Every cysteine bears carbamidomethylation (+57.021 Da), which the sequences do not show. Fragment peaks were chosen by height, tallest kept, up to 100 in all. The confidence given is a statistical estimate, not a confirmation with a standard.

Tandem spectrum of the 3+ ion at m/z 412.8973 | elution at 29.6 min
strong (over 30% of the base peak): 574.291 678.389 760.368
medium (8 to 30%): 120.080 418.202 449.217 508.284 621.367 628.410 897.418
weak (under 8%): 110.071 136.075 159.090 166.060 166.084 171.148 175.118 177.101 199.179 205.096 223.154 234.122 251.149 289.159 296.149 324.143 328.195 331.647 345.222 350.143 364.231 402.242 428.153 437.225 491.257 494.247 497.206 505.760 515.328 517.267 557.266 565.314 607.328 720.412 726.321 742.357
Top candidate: LLLHWGVEGGR
Confidence: very high, 99%
Elemental formula: C57H89N17O14
Matched intensity: 57%
Bonds covered: 8 of 10
Observed mass: 1235.670 Da
Peak assignments: 175.118 y1 | 289.159 y3 | 418.202 y4 | 517.267 y5 | 574.291 y6 | 760.368 y7 | 897.418 y8 | 449.217 y8²⁺ | 505.760 y9²⁺ | 720.412 b6 | 557.266 y6-NH3 | 742.357 y7-H2O | 199.179 a2 | 223.154 internal LH-CO | 251.149 internal LH | 296.149 internal HW-CO | 324.143 internal HW | 364.231 internal LLH | 437.225 internal LHW | 494.247 internal LHWG | 110.071 immonium H | 159.090 immonium W

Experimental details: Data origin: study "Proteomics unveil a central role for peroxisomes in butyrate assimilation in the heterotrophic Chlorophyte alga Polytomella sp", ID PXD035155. Sample origin: Polytomella sp. SAG 198.80. Digest: trypsin. The spectra were recorded on Q Exactive HF.